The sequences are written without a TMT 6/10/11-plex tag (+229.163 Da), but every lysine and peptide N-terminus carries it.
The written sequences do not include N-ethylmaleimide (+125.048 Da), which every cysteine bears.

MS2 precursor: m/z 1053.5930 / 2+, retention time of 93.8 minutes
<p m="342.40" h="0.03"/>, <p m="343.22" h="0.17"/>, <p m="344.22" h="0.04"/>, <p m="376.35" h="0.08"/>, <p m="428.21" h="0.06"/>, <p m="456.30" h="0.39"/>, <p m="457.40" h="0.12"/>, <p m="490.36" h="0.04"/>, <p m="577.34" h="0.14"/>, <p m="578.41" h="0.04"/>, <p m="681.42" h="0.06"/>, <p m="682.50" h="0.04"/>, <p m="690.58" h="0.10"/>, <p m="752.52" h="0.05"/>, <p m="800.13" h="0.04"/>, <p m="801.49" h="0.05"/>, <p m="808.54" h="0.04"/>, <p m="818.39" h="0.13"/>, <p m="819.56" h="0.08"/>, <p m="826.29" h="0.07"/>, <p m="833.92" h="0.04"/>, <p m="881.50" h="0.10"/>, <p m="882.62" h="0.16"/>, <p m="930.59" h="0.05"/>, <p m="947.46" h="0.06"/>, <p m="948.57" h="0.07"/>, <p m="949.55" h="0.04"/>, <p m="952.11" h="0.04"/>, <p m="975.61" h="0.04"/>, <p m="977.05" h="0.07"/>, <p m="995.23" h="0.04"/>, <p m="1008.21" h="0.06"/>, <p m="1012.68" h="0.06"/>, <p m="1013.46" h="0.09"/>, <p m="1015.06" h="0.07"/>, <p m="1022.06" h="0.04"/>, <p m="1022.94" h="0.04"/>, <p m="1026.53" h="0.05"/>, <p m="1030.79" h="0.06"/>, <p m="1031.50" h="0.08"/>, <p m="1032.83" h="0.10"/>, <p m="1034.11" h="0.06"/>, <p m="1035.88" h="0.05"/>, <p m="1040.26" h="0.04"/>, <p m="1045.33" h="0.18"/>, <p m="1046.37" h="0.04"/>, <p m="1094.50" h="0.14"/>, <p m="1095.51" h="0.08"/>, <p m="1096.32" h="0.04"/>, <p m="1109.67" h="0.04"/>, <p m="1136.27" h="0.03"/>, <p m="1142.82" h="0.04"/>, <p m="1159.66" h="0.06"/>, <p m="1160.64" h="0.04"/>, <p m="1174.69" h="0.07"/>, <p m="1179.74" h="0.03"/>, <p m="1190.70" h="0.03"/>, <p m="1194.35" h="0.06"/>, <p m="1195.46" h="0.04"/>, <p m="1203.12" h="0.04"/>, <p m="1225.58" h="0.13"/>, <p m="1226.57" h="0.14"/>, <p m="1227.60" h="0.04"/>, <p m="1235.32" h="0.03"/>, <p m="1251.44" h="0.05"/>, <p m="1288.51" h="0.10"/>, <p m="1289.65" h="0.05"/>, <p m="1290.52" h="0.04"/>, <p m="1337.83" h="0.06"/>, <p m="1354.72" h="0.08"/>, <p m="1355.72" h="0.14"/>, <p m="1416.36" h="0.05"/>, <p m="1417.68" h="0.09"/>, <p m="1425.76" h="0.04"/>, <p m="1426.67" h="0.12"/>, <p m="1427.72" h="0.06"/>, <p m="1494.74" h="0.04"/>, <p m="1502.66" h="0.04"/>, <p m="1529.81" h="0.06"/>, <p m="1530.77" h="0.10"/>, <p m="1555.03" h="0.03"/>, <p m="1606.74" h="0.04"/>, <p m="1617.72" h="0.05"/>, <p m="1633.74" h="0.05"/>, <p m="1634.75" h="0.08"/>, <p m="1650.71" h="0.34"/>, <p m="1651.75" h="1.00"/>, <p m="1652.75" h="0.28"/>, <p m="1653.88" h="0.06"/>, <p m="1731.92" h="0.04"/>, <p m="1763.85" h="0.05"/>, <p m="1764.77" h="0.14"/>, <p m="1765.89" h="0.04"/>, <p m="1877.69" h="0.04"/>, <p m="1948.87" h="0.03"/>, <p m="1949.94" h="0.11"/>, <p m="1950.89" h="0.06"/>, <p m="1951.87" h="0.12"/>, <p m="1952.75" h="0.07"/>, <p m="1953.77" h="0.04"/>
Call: LLPQAEMFEQLSNK [confident]
Mods: only the fixed ones | Molecular formula: C89[13C]8H158N20[15N]2O27S | Error: +5.6 ppm | Share of listed intensity explained: 36% | Bonds covered: 12 of 13 | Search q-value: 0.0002 | Protein: Microtubule-actin cross-linking factor 1, isoforms 1/2/3/4 (Macf1, Q9QXZ0) | Location: 4181-4194 | Organism: Mus musculus | Measured neutral mass: 2105.171 Da | Residues whose order the peaks leave open: P3-Q4
Identified fragments: 376.35 -> y1 | 490.36 -> y2 | 577.34 -> y3 | 690.58 -> y4 | 818.39 -> y5 | 947.46 -> y6 | 1094.50 -> y7 | 1225.58 -> y8 | 1354.72 -> y9 | 1425.76 -> y10 | 1650.71 -> y12 | 1763.85 -> y13 | 882.62 -> y13++ | 343.22 -> b1 | 456.30 -> b2 | 681.42 -> b4 | 752.52 -> b5 | 881.50 -> b6 | 1159.66 -> b8 | 1288.51 -> b9 | 1529.81 -> b11 | 801.49 -> y5-NH3 | 1633.74 -> y12-NH3 | 428.21 -> a2 | 457.40 -> b2 isotope | 578.41 -> y3 isotope | 819.56 -> y5 isotope | 1095.51 -> y7 isotope | 1160.64 -> b8 isotope | 1289.65 -> b9 isotope

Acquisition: The sample under study is from Mus musculus. Digested with trypsin. Precursors were fragmented using CID; instrument: LTQ Orbitrap Velos. Fragment masses are of low resolution, good to about 0.5 m/z.